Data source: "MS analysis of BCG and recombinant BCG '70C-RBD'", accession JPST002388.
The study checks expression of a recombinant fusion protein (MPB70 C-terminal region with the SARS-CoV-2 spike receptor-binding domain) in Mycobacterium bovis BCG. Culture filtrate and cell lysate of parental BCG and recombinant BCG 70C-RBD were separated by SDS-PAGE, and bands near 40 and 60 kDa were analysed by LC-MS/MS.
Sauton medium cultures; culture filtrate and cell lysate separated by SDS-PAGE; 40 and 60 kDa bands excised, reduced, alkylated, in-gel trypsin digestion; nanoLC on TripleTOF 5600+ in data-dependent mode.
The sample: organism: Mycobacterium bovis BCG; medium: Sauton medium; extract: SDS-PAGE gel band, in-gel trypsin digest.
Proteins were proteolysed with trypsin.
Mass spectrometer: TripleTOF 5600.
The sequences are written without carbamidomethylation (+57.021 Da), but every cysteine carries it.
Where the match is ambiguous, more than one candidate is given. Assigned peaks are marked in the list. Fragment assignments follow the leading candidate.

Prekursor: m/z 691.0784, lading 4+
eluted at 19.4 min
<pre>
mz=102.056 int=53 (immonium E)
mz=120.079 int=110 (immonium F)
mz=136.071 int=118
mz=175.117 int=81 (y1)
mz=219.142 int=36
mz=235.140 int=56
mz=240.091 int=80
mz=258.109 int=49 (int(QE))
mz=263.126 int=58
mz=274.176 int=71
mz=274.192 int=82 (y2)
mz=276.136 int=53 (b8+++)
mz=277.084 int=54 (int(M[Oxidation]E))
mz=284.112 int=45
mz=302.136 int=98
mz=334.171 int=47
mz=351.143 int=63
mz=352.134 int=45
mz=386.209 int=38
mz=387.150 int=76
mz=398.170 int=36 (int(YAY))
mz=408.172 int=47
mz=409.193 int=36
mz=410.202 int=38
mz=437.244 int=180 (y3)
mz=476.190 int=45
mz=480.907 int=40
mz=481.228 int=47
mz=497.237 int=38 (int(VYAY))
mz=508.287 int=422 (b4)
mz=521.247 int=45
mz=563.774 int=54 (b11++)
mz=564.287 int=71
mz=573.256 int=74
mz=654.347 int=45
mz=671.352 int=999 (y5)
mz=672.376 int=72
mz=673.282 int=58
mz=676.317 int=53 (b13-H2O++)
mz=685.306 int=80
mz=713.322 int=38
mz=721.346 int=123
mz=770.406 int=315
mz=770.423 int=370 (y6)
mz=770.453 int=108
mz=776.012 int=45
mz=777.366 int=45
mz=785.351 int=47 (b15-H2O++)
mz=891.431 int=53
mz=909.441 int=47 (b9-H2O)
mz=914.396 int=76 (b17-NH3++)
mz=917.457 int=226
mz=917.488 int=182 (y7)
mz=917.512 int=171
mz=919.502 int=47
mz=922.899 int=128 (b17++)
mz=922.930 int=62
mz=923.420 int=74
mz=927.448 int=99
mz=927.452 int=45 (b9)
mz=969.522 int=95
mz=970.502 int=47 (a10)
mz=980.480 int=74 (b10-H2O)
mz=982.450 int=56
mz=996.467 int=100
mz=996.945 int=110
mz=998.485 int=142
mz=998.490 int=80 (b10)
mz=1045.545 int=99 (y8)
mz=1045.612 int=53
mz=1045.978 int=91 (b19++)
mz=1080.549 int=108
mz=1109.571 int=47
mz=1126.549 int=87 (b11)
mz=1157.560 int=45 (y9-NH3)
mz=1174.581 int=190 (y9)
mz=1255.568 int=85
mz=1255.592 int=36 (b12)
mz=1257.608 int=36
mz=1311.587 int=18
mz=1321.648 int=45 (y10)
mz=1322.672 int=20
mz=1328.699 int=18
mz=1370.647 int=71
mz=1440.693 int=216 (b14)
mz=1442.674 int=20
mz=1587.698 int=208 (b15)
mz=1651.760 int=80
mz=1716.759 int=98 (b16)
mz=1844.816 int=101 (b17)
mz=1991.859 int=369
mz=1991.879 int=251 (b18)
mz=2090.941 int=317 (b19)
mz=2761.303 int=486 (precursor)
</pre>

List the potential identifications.
#1 KELHSSGSTAQENAM[Oxidation]EQFVYAYVR (99%)